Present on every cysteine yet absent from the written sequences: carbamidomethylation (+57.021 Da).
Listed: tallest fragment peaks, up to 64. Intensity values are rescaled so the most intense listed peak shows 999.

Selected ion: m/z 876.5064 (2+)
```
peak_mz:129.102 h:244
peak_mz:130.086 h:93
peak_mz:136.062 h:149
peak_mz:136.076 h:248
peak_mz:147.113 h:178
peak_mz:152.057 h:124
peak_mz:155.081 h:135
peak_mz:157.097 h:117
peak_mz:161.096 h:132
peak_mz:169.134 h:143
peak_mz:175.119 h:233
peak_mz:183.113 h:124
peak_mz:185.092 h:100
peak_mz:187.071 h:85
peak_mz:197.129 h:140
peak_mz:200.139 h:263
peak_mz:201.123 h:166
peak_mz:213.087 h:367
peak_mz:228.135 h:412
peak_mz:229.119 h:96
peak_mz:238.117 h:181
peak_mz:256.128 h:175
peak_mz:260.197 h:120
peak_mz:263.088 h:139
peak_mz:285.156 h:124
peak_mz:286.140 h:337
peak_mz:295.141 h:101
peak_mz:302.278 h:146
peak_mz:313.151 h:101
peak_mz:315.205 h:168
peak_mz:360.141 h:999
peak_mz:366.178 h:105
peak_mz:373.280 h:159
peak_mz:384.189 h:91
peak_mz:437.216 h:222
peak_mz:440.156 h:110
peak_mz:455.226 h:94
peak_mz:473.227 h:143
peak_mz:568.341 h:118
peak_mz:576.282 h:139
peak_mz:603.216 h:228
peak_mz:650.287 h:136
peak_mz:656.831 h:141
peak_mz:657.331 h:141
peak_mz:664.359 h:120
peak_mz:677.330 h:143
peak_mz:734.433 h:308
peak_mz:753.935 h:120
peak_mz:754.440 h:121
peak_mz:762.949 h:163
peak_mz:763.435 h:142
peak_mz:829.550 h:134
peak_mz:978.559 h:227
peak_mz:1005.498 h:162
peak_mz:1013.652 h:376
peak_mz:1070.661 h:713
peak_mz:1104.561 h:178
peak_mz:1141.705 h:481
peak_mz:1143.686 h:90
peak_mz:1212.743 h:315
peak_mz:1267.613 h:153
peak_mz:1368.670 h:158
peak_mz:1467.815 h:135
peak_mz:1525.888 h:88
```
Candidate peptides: {"NLGPGTAAGPSPLFVLLK": "99%"}
Chemical formula: C82H134N20O22
Matched intensity: 40%
Bond coverage: 10 of 17
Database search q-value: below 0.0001
From protein: Uncharacterized protein (Esi_0184_0005, D7FP07)
Taxon: Ectocarpus siliculosus
Interpreted peaks: 1070.661: y10; 1141.705: y11; 228.135: b2; 1013.652: y9; 1212.743: y12; 734.433: y15^2; 200.139: a2; 129.102: y1-18; 238.117: internal PGT-18; 147.113: y1; 256.128: internal PGT; 762.949: y16^2; 373.280: y3; 829.550: y7; 285.156: b3; 754.440: y16-17^2; 260.197: y2; 753.935: y16-18^2; 313.151: internal GPGT; 455.226: internal PGTAAG; 130.086: y1-17

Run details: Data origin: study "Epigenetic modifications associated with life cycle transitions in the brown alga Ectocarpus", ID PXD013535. Species sampled: Ectocarpus siliculosus. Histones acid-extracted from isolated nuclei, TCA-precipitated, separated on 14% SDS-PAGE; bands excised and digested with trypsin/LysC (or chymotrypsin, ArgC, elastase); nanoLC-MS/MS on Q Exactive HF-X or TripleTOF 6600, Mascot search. The sample: strain: Ec32; material: histones from isolated nuclei; extract: acid-extracted histones, SDS-PAGE gel band, protease digest. The digestion used trypsin. Fragmentation was carried out by HCD, with Q Exactive HF-X as the instrument.